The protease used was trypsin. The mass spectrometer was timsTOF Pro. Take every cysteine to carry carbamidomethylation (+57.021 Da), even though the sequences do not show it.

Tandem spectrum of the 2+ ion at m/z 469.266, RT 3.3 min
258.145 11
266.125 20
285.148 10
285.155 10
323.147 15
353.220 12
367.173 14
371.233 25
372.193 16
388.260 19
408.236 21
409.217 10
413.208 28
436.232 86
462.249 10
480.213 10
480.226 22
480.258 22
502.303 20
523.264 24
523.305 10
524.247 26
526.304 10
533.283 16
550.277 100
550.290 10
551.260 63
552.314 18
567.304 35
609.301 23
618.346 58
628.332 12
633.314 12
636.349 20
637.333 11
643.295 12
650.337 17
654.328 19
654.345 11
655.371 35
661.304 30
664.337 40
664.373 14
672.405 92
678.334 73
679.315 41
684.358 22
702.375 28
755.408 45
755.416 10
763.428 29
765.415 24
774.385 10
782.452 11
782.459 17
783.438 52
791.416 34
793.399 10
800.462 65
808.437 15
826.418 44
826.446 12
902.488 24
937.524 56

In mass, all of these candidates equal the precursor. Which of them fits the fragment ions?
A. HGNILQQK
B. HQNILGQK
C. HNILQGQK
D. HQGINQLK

(D)
Matched b and y ion counts: 2 for A, 4 for B, 2 for C and 10 for D.

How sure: 0.99
Identified fragments: 388.260 y3, 502.303 y4, 672.405 y6, 800.462 y7, 266.125 b2, 323.147 b3, 436.232 b4, 550.277 b5, 678.334 b6, 791.416 b7, 371.233 y3-17, 655.371 y6-17, 783.438 y7-17, 661.304 b6-17, 774.385 b7-17, 408.236 a4, 650.337 a6, 763.428 a7, 937.524 p, 285.155 int GIN